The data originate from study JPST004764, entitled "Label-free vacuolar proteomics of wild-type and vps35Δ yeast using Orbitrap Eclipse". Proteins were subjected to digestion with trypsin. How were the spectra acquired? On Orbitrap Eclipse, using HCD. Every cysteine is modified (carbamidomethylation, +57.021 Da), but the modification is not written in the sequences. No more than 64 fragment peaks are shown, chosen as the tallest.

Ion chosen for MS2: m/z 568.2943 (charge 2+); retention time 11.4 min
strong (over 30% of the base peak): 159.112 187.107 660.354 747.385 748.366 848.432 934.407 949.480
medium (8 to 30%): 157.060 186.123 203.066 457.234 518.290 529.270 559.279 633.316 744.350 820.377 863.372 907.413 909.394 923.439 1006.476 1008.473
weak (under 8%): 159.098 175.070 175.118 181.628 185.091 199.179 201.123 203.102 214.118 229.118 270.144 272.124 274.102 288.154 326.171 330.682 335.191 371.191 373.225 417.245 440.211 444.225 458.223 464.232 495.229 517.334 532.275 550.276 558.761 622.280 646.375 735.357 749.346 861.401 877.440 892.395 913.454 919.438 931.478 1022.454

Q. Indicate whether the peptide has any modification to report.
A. The answer is no.

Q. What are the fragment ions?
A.
m/z 335.191: y3 +STK
m/z 464.232: y4 +E
m/z 660.354: y6 +PV
m/z 330.682: y6(2+)
m/z 747.385: y7 +S
m/z 848.432: y8 +T
m/z 949.480: y9 +T
m/z 187.107: b2 +SV
m/z 288.154: b3 +T
m/z 270.144: b3-H2O
m/z 371.191: b4-H2O
m/z 458.223: b5-H2O
m/z 159.112: a2
m/z 185.091: internal-SP
m/z 201.123: internal-VT
m/z 203.102: internal-TT
m/z 229.118: internal-VE
m/z 326.171: internal-PVE

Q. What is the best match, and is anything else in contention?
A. SVTTSPVESTK (prob. 0.99)

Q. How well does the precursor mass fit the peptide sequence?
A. Compared with the calculated m/z (568.2957), the error amounts to -2.5 ppm.

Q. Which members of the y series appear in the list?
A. y3, y4, y6, y7, y8 and y9.